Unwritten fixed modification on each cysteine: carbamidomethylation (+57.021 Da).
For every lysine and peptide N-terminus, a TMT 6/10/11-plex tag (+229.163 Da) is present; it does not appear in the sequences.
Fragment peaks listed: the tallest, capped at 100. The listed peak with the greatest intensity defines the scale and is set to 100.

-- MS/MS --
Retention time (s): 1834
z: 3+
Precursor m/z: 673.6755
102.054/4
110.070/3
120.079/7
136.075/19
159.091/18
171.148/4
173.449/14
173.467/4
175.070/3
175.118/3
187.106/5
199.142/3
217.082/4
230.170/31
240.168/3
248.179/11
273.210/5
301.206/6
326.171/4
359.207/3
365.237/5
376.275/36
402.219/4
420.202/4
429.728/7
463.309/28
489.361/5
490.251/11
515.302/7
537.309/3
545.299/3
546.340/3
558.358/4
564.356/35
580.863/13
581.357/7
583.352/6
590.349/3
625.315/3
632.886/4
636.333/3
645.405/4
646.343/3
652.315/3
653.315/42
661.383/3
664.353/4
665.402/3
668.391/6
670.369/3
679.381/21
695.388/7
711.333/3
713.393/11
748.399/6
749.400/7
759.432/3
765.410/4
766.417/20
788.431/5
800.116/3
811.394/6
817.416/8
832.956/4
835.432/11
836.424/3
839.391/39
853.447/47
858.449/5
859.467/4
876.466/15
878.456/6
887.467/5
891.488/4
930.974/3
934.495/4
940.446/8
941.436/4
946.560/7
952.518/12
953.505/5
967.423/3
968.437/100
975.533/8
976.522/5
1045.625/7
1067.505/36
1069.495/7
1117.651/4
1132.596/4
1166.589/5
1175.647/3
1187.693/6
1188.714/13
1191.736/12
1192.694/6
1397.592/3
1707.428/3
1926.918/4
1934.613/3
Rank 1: EMYWEVVSSDTSK
Confidence in the match: 99%
Modifications: only the fixed ones | Formula: C84[13C]8H141N17[15N]2O29S | Theoretical neutral mass: 2018.0072 Da | Bonds covered: 12 of 12
Identified fragments: b5 (968.437), y6 (853.447), b3 (653.315), b4 (839.391), b6 (1067.505), y1 (376.275), y3 (564.356), cleaved tag (230.170), y2 (463.309), y4 (679.381), y5 (766.417), imm Y (136.075), imm W (159.091), y7 (952.518), y6-H2O (835.432), b2 (490.251), a5 (940.446), y5-NH3 (749.400), y5-H2O (748.399), a4 (811.394), int(VS) (187.106), b7 (1166.589), y7-H2O (934.495), imm E (102.054), int(DT) (217.082), int(VV-CO) (171.148), b1 (359.207), y6-NH3 (836.424), int(SS) (175.070), int(VV) (199.142), y4-H2O (661.383), y3-H2O (546.340), a3 (625.315)

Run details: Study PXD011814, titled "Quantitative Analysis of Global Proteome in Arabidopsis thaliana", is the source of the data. Organism of origin: Arabidopsis thaliana. Recorded for this sample: material: seedling. The enzyme used for digestion was trypsin. Tandem mass spectra were obtained on Q Exactive by means of HCD fragmentation.